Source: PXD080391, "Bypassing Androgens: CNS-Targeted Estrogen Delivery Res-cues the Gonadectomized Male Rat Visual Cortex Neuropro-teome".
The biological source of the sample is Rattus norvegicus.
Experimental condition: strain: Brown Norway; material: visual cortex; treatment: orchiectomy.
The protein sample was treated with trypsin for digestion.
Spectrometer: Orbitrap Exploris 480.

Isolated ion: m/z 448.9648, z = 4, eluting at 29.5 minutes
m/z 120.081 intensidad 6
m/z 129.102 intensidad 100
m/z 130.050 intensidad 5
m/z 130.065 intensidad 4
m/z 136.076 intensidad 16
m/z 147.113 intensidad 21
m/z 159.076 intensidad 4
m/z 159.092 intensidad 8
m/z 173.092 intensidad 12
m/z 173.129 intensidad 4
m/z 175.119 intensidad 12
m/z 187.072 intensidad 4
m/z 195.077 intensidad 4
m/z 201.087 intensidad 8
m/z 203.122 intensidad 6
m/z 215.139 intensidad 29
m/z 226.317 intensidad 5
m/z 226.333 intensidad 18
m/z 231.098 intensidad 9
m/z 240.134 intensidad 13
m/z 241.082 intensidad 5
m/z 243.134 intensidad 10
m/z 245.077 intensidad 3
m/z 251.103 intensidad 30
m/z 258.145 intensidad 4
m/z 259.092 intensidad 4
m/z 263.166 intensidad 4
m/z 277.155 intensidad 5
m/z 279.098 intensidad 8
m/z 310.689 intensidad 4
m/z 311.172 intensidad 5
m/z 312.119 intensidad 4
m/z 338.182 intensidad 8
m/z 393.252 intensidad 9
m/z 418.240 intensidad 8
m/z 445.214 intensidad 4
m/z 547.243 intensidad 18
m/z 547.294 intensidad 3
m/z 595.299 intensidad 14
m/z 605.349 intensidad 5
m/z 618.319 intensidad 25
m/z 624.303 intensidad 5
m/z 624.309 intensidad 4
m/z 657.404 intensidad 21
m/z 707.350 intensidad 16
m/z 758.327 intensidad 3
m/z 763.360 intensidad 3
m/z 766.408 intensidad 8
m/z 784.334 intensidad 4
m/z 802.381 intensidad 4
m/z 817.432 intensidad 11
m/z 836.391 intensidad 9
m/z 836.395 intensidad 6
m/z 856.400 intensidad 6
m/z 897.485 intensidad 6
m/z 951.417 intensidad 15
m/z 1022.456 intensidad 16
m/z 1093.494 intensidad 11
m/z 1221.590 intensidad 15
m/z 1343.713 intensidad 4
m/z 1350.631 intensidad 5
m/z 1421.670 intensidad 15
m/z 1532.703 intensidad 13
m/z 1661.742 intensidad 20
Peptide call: LEEAEKAADESERGMK
Match confidence: confident, 99%
Modifications: none
Chemical formula: C72H121N21O30S
Matched intensity: 43%
Backbone bonds with an ion: 10 of 15
Annotated peaks:
m/z 120.081 intensidad 6 ?
m/z 129.102 intensidad 100 y1-18
m/z 130.050 intensidad 5 ?
m/z 130.065 intensidad 4 ?
m/z 136.076 intensidad 16 ?
m/z 147.113 intensidad 21 y1
m/z 159.076 intensidad 4 ?
m/z 159.092 intensidad 8 ?
m/z 173.092 intensidad 12 ?
m/z 173.129 intensidad 4 ?
m/z 175.119 intensidad 12 ?
m/z 187.072 intensidad 4 ?
m/z 195.077 intensidad 4 ?
m/z 201.087 intensidad 8 ?
m/z 203.122 intensidad 6 ?
m/z 215.139 intensidad 29 a2
m/z 226.317 intensidad 5 ?
m/z 226.333 intensidad 18 ?
m/z 231.098 intensidad 9 ?
m/z 240.134 intensidad 13 ?
m/z 241.082 intensidad 5 ?
m/z 243.134 intensidad 10 b2
m/z 245.077 intensidad 3 ?
m/z 251.103 intensidad 30 ?
m/z 258.145 intensidad 4 ?
m/z 259.092 intensidad 4 ?
m/z 263.166 intensidad 4 ?
m/z 277.155 intensidad 5 ?
m/z 279.098 intensidad 8 ?
m/z 310.689 intensidad 4 ?
m/z 311.172 intensidad 5 ?
m/z 312.119 intensidad 4 ?
m/z 338.182 intensidad 8 ?
m/z 393.252 intensidad 9 ?
m/z 418.240 intensidad 8 ?
m/z 445.214 intensidad 4 ?
m/z 547.243 intensidad 18 ?
m/z 547.294 intensidad 3 ?
m/z 595.299 intensidad 14 ?
m/z 605.349 intensidad 5 ?
m/z 618.319 intensidad 25 ?
m/z 624.303 intensidad 5 ?
m/z 624.309 intensidad 4 ?
m/z 657.404 intensidad 21 ?
m/z 707.350 intensidad 16 y6
m/z 758.327 intensidad 3 ?
m/z 763.360 intensidad 3 ?
m/z 766.408 intensidad 8 ?
m/z 784.334 intensidad 4 ?
m/z 802.381 intensidad 4 ?
m/z 817.432 intensidad 11 ?
m/z 836.391 intensidad 9 y7
m/z 836.395 intensidad 6 ?
m/z 856.400 intensidad 6 ?
m/z 897.485 intensidad 6 ?
m/z 951.417 intensidad 15 y8
m/z 1022.456 intensidad 16 y9
m/z 1093.494 intensidad 11 y10
m/z 1221.590 intensidad 15 y11
m/z 1343.713 intensidad 4 ?
m/z 1350.631 intensidad 5 y12
m/z 1421.670 intensidad 15 y13
m/z 1532.703 intensidad 13 y14-18
m/z 1661.742 intensidad 20 y15-18